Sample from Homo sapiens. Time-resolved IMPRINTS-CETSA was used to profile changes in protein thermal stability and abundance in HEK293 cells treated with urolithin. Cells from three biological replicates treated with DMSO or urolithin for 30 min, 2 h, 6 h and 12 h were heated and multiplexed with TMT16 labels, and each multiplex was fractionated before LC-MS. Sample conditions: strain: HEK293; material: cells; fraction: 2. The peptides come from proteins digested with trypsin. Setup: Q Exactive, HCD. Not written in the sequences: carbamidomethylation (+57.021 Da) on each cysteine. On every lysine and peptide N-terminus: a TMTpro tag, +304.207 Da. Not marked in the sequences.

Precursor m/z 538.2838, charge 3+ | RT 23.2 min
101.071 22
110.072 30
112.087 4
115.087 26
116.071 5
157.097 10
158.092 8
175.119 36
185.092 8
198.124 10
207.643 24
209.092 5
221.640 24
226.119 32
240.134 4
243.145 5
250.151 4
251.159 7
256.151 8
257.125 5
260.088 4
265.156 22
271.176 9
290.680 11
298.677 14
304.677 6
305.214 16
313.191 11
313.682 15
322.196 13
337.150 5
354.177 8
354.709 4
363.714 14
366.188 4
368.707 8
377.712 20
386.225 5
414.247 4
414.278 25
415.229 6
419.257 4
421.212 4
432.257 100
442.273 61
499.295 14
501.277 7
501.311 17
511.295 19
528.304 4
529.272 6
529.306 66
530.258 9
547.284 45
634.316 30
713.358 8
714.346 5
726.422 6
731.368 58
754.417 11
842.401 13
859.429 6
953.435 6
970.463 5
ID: HSPQQPSN[Deamidated]GSLR
Chance of being right: 99%
PTMs: deamidation on N8
Elemental formula: C61[13C]7H110N20[15N]2O23
Backbone bonds with an ion: 9 of 11
Measured neutral mass: 1611.830 Da
Residues whose order the peaks leave open: G9-L11
Fragment assignments:
Q immonium	101.071
H immonium	110.072
R-NH3 immonium	112.087
SP-CO internal	157.097
y1-NH3	158.092
y1	175.119
SP internal	185.092
PQ-CO internal	198.124
b1++	221.640
PQ internal	226.119
b2-H2O++	256.151
QQ internal	257.125
SN[Deamidated]G internal	260.088
b2++	265.156
y2-NH3	271.176
b3-H2O++	304.677
tag ion	305.214
b3++	313.682
PQQ internal	354.177
y7++	366.188
b4-H2O++	368.707
b4++	377.712
y4-H2O	414.247
a1	414.278
y4-NH3	415.229
y8-H2O++	421.212
y4	432.257
b1	442.273
a2	501.311
b2-H2O	511.295
y5-H2O	529.272
b2	529.306
y5-NH3	530.258
y5	547.284
y6	634.316
y7-H2O	713.358
y7-NH3	714.346
a4	726.422
y7	731.368
b4	754.417
y8-NH3	842.401
y8	859.429
y9-NH3	970.463